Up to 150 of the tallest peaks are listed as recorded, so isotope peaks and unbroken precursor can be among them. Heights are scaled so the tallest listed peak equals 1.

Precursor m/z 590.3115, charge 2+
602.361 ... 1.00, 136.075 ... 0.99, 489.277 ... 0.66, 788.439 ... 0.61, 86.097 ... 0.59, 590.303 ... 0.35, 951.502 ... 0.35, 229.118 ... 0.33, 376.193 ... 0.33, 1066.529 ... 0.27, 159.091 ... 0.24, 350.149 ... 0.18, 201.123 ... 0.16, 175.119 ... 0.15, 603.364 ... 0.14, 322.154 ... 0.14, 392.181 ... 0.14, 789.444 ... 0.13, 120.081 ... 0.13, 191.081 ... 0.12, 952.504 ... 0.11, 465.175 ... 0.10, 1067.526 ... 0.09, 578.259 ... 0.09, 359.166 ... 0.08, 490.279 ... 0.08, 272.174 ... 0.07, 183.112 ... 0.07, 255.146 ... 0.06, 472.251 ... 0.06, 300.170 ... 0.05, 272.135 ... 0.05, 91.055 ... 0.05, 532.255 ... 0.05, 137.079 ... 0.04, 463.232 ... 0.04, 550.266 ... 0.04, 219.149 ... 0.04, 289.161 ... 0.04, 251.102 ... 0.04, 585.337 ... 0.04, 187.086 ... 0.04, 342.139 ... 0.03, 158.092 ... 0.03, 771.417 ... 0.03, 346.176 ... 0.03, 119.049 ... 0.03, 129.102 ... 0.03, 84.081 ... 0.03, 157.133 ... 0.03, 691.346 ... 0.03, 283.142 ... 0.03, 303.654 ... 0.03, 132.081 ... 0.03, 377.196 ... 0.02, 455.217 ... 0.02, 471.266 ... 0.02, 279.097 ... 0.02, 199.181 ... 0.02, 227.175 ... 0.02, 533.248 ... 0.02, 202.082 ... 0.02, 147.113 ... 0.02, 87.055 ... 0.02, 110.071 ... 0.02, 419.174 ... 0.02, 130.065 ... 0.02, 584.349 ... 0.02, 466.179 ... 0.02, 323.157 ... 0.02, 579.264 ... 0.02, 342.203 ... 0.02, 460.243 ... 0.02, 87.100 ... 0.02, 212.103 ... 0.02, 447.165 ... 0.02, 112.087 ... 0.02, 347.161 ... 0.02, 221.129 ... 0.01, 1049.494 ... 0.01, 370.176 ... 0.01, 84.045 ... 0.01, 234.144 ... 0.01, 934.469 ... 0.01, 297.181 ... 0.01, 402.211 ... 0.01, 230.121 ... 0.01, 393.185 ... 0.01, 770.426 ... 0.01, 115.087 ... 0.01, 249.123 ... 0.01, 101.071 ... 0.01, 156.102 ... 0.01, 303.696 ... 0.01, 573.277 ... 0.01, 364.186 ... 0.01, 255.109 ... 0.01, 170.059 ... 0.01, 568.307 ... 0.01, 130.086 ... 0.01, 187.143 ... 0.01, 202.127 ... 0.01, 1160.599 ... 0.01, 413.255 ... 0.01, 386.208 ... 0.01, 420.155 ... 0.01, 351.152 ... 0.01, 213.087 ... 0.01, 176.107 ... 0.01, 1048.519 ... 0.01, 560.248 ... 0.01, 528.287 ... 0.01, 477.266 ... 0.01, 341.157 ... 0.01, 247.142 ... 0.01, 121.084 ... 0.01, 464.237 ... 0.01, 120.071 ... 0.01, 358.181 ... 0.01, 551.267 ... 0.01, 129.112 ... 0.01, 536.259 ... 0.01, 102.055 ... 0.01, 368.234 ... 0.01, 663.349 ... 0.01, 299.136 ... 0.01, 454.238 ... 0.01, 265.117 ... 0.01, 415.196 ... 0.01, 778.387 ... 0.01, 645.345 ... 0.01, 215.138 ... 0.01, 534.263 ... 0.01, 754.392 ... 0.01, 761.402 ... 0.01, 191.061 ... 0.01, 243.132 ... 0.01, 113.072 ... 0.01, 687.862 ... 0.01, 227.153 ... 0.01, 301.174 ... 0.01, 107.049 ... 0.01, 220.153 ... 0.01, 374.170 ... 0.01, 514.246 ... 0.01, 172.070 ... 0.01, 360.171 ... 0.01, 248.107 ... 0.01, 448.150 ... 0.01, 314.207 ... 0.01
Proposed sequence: IDYWLISNR, almost certain
Molecular formula: C55H82N14O15
Share of listed intensity explained: 82%
Bond coverage: 8 of 8
Order taken from the database: none
Peak annotations: 86.097 is imm. L/I, 87.055 is imm. N, 87.100 is imm. L/I M+1, 112.087 is imm. R-17, 129.112 is imm. R, 136.075 is imm. Y, 137.079 is imm. Y M+1, 158.092 is y1-17, 159.091 is imm. W, 175.119 is y1, 199.181 is internal LI-28, 201.123 is a2, 202.082 is internal SN, 202.127 is a2 M+1, 227.175 is internal LI, 229.118 is b2, 230.121 is b2 M+1, 251.102 is internal DY-28, 272.135 is y2-17, 272.174 is internal WL-28, 279.097 is internal DY, 289.161 is y2, 300.170 is internal WL, 301.174 is internal WL M+1, 314.207 is internal LIS, 322.154 is internal YW-28, 323.157 is internal YW-28 M+1, 350.149 is internal YW, 351.152 is internal YW M+1, 358.181 is y3-18, 359.166 is y3-17, 360.171 is y3-17 M+1, 364.186 is a3, 374.170 is b3-18, 376.193 is y3, 377.196 is y3 M+1, 386.208 is y6-17^2, 392.181 is b3, 393.185 is b3 M+1, 413.255 is internal WLI, 463.232 is internal YWL, 464.237 is internal YWL M+1, 465.175 is internal DYW, 466.179 is internal DYW M+1, 471.266 is y4-18, 472.251 is y4-17, 489.277 is y4, 490.279 is y4 M+1, 550.266 is a4, 551.267 is a4 M+1, 560.248 is b4-18, 578.259 is b4, 579.264 is b4 M+1, 584.349 is y5-18, 585.337 is y5-17, 602.361 is y5, 603.364 is y5 M+1, 663.349 is a5, 691.346 is b5, 770.426 is y6-18, 771.417 is y6-17, 788.439 is y6, 789.444 is y6 M+1, 934.469 is y7-17, 951.502 is y7, 952.504 is y7 M+1, 1048.519 is y8-18, 1049.494 is y8-17, 1066.529 is y8, 1067.526 is y8 M+1

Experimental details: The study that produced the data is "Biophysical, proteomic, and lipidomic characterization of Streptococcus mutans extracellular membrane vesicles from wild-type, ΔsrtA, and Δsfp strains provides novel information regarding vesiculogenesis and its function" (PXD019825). Species: Streptococcus mutans serotype C. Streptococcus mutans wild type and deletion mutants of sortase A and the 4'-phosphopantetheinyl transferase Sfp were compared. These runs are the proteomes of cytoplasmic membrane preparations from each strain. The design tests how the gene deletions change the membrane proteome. Experimental condition: material: cytoplasmic membrane; medium: Terleckyj defined medium; genotype: wild type. Digestion was done with trypsin. Instrument used: Q Exactive HF.